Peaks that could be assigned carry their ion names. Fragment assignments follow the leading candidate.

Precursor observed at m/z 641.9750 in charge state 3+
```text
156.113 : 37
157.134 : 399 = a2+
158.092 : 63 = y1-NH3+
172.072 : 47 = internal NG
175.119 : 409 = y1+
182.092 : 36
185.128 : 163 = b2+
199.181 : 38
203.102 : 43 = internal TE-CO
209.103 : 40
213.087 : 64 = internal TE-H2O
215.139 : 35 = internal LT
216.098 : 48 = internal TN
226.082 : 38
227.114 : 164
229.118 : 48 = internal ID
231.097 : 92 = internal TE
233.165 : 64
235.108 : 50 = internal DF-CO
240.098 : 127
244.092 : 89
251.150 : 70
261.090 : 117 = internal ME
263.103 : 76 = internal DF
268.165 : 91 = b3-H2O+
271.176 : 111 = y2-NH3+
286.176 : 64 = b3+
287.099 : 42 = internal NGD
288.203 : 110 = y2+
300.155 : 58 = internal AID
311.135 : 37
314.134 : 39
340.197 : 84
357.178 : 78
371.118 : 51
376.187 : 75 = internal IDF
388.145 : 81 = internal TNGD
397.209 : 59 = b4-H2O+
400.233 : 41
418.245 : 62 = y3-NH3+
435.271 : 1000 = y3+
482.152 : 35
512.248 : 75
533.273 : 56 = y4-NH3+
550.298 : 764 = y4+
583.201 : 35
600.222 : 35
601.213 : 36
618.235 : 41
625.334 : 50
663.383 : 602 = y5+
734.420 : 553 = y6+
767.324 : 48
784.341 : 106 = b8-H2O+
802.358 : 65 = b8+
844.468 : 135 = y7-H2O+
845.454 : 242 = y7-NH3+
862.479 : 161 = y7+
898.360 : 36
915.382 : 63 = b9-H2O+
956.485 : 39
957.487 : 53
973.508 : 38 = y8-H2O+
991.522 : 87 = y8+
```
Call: ALTETNGDMEQAIDFLR (confidence 99%)
Modified residues: none | Monoisotopic mass: 1922.9044 Da | Precursor error: -0.6 ppm | Share of listed intensity explained: 81% | Backbone bonds with an ion: 11 of 16 | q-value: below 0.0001 | Protein's organism: Priestia megaterium | Precursor neutral mass: 1922.903 Da
Probable co-eluting peptide: TKEEIDQLVNELGDLHA [z=3] - y2+ 227.11, y3+ 340.20, y5+ 512.25, y6+ 625.33, b8+ 957.49

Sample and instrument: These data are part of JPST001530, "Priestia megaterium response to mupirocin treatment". The sample analysed here came from Priestia megaterium NBRC 15308 = ATCC 14581. Proteomic analysis of Priestia megaterium cells on a Q Exactive mass spectrometer. The sample: strain: NBRC 15308 (ATCC 14581). Protein cleavage by trypsin. Instrument of acquisition: Q Exactive.